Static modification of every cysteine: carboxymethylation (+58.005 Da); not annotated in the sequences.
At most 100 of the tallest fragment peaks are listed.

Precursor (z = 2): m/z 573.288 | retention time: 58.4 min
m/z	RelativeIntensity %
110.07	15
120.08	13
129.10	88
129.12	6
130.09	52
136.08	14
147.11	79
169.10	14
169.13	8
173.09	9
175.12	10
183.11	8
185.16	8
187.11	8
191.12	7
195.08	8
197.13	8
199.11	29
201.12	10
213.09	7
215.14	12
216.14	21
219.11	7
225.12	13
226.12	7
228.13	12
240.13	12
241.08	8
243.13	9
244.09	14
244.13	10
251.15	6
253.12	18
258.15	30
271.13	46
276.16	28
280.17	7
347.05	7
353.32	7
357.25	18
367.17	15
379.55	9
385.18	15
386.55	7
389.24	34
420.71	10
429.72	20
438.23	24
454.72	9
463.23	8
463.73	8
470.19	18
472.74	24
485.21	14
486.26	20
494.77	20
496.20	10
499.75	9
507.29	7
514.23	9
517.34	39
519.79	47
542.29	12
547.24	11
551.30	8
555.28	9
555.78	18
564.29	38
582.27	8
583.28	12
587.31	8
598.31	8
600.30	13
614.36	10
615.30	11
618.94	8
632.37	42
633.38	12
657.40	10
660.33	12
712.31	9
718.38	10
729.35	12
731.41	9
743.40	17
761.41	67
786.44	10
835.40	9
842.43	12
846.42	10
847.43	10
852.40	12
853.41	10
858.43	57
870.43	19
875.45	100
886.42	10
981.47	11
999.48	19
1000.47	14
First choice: [Formyl]-ELNEDKLEK
Assignment confidence: high
Modified residues: formylation on the N-terminus
Explained intensity: 59%
Protein match: Nucleolar protein 56 (NOP56, O00567)
Species: Homo sapiens
Order taken from the database: none
Annotation:
875.45,y7
129.10,y1-H2O
147.11,y1
761.41,y6
858.43,y7-NH3
130.09,y1-NH3
271.13,b2
632.37,y5
517.34,y4
564.29,precursor-H2O++
389.24,y3
258.15,y2-H2O
276.16,y2
438.23,y7++
216.14,int(DK-CO)
486.26,y8-NH3++
494.77,y8++
429.72,y7-NH3++
999.48,b8
870.43,b7
253.12,b2-H2O
743.40,y6-H2O
367.17,b3-H2O
385.18,b3
244.09,int(NE)
852.40,b7-H2O
228.13,int(LN)
842.43,a7
981.47,b8-H2O
853.41,b7-NH3
496.20,b4-H2O
244.13,int(DK)
614.36,y5-H2O
243.13,a2
514.23,b4

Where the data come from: Sample from Homo sapiens. Sample details: material: immortalized podocytes, streptavidin pulldown; treatment: BioID bait Cdc42; genotype: wild type. The peptides come from proteins digested with trypsin. Acquisition instrument: Orbitrap Fusion.